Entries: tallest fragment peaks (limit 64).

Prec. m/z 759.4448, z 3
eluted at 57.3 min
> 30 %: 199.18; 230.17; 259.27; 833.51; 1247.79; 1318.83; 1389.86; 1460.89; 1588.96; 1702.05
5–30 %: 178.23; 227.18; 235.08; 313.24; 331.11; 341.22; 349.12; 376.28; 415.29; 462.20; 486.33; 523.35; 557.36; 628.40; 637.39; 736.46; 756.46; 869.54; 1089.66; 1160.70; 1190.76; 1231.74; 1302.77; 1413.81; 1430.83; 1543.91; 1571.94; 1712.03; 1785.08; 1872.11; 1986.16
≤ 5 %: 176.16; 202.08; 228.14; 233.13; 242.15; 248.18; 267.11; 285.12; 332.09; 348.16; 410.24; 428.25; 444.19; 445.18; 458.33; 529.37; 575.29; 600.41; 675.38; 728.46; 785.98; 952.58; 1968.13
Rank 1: IINSM(+15.99)LQAAAGK(+229.16)PVNFK(+229.16)
Estimated probability: 0.99
PTMs: oxidation on M5, a TMT 6/10/11-plex tag on K12 and a TMT 6/10/11-plex tag on K17 | Formula: C97[13C]8H176N24[15N]2O27S | Monoisotopic mass: 2275.3128 Da | Mass error: -0.1 ppm | Matched intensity: 73% | Backbone bonds with an ion: 15 of 16 | Organism: Bacillus subtilis | Measured neutral mass: 2275.313 Da | Residues the ladder does not order: none
Fragment assignments:
* 833.51 = y5
* 1460.89 = y10
* 1389.86 = y9
* 1318.83 = y8
* 1247.79 = y7
* 230.17 = whole tag
* 1588.96 = y11
* 1702.05 = y12
* 199.18 = a2
* 1571.94 = y11-NH3
* 637.39 = y3
* 349.12 = internal-NSM(+15.99)
* 376.28 = y1
* 227.18 = b2
* 523.35 = y2
* 1190.76 = y6
* 1986.16 = y15-CH4SO
* 557.36 = internal-AAGK(+229.16)
* 1872.11 = y14-CH4SO
* 1785.08 = y13-CH4SO
* 462.20 = internal-INSM(+15.99)
* 486.33 = internal-AGK(+229.16)
* 415.29 = internal-GK(+229.16)
* 341.22 = b3
* 736.46 = y4
* 235.08 = internal-SM(+15.99)
* 331.11 = internal-NSM(+15.99)-H2O
* 202.08 = internal-NS
* 428.25 = b4
* 228.14 = internal-IN
* 348.16 = internal-SM(+15.99)L
* 575.29 = b5
* 242.15 = internal-LQ
* 410.24 = b4-H2O

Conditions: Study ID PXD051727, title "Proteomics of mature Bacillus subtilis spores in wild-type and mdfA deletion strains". Origin (species): Bacillus subtilis PY79. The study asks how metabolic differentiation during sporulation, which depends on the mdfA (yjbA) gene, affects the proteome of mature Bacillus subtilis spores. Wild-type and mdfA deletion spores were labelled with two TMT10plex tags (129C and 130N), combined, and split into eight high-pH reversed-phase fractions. Sample conditions: strain: PY79; material: mature spores; extract: high pH reversed-phase peptide fraction; fraction: 7. Proteins were subjected to digestion with trypsin. Tandem mass spectra were obtained on Orbitrap Fusion.